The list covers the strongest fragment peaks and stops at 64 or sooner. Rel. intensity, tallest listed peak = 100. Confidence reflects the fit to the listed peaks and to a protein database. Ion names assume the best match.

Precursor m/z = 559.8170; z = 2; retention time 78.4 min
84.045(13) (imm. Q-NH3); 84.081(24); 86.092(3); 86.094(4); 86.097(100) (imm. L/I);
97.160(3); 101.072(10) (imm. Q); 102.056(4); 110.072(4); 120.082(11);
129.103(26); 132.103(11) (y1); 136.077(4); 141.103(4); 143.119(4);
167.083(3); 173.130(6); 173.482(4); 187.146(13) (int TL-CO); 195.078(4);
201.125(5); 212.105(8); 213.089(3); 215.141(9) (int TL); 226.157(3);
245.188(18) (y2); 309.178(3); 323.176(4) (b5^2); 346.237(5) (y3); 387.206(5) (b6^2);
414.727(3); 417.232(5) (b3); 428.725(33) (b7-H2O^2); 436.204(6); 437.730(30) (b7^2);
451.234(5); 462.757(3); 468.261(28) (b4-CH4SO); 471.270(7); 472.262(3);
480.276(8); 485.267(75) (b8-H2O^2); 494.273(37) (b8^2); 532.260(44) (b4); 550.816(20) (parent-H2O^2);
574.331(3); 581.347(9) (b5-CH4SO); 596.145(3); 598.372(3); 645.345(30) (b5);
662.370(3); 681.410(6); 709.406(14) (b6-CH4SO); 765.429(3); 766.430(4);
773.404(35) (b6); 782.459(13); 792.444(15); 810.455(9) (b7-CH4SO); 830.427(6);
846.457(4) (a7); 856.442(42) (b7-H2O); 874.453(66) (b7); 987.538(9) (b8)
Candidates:
1) M[+15.9949]IRDIQTLL (99%)
Modifications: oxidation on M1 | Mass error: +2.6 ppm | Intensity explained: 75% | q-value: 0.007 | Source protein: Large proline-rich protein BAG6 (BAG6, P46379) | Location: 172-180 | Observed mass: 1117.619 Da

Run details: Sample from Homo sapiens. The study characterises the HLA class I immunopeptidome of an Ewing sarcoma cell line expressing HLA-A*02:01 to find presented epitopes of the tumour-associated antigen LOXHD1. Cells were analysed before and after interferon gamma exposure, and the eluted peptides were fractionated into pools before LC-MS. Experimental condition: run type: fraction series; strain: SK-N-MC expressing HLA-A*02:01; material: cells; health: Ewing sarcoma; treatment: interferon gamma; dose: 100 IU/mL; time: 24 h; extract: HLA class I peptides (bb7.2 immunoprecipitation); fraction: 4. Enzyme: none (no digestion step). For these measurements the instrument was Orbitrap Fusion and fragmentation was done by HCD.